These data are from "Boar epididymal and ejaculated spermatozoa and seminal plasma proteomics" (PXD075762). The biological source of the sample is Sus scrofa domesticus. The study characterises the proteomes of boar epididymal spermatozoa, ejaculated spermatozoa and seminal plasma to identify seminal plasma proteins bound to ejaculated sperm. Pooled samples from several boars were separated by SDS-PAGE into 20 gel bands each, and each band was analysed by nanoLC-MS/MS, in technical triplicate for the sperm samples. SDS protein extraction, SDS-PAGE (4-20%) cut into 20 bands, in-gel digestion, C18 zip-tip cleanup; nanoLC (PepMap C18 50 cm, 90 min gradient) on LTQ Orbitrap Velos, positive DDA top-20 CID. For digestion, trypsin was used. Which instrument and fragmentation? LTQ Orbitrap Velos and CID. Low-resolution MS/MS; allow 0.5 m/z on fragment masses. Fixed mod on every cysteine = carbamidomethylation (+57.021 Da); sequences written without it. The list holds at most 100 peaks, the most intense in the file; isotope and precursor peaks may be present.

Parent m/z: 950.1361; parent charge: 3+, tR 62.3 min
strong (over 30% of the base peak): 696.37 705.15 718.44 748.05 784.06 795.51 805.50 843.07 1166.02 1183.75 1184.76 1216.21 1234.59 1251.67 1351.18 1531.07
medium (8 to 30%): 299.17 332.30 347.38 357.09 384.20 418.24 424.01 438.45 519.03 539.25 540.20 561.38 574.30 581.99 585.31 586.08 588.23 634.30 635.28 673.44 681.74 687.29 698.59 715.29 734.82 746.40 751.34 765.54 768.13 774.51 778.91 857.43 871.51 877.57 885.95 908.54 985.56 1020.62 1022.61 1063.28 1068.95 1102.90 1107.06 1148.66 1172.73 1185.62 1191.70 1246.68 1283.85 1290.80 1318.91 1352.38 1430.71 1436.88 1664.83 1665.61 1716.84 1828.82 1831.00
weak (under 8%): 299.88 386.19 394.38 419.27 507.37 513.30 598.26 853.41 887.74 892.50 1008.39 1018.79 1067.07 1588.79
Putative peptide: AGPDNFLKVCGGTTFVYQSSSNVATVK as its M+1 isotope [possible]; alternatively AGPDN(deam)FLKVCGGTTFVYQSSSNVATVK [unlikely]
Ions assigned (top candidate):
347.38	y3
418.24	y4
718.44	y7
805.50	y8
892.50	y9
1020.62	y10
1183.75	y11
1531.07	y14
1067.07	y20²⁺
1664.83	b16
1166.02	b22²⁺
1351.18	b26²⁺
585.31	b6-NH3
774.51	b15-H2O²⁺
574.30	a6
715.29	b7 or y13²⁺
1184.76	y11 13C